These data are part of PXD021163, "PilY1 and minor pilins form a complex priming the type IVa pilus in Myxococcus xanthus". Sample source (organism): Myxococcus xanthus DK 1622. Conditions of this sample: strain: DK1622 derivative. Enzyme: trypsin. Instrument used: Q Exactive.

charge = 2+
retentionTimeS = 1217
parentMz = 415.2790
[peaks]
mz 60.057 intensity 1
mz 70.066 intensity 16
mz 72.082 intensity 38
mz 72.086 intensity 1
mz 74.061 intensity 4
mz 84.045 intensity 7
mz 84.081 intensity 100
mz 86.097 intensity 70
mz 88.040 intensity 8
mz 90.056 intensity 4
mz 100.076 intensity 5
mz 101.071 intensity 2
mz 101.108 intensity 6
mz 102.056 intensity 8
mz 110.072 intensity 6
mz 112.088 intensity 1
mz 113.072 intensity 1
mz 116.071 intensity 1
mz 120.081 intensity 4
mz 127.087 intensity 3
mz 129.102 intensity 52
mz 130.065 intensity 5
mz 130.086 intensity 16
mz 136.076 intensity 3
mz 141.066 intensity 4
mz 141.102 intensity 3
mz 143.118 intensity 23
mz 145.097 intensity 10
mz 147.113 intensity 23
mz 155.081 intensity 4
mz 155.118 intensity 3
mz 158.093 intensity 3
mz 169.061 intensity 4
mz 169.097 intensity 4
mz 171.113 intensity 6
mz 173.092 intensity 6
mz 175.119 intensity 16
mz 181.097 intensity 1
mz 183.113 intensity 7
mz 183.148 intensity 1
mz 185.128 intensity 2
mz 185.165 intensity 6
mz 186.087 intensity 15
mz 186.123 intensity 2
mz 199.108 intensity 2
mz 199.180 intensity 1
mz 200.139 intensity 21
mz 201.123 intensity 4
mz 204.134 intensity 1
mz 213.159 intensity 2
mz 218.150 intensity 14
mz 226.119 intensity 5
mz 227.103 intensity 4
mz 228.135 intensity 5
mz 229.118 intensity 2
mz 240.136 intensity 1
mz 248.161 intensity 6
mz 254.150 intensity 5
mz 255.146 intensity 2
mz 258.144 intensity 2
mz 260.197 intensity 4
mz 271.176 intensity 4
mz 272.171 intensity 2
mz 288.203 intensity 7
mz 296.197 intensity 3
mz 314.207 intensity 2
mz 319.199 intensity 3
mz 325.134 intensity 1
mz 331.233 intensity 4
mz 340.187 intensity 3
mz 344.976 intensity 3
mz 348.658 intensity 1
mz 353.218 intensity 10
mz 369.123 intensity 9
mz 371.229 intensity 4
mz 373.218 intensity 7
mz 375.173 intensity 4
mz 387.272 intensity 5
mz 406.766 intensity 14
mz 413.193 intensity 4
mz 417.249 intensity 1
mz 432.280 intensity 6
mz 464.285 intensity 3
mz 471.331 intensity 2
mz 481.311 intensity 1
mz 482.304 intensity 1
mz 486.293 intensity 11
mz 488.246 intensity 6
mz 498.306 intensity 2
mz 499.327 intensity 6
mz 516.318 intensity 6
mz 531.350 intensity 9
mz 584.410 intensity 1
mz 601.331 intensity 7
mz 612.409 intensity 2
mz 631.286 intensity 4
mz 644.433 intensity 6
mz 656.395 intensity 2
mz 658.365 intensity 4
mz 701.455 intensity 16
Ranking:
1. KGLSLIAK	99%
Modified residues: none
Monoisotopic mass: 828.5433 Da
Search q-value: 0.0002
Species: Myxococcus xanthus
Peaks accounted for:
ion	m/z
y_1	147.113
y_2	218.150
y_3	331.233
y_5	531.350
y_6	644.433
y_7	701.455
b_2	186.123
b_5	499.327
b_6	612.409
y_1-H2O	129.102
y_1-NH3	130.086
y_2-H2O	200.139
y_2-NH3	201.123
y_3-NH3	314.207
b_2-NH3	169.097
b_5-H2O	481.311
a_1	101.108
a_5	471.331
a_6	584.410
precursor-NH3++	406.766
int. GLS-H2O	240.136
int. GLS	258.144
int. GLSL	371.229
imm K-NH3	84.081
imm L/I	86.097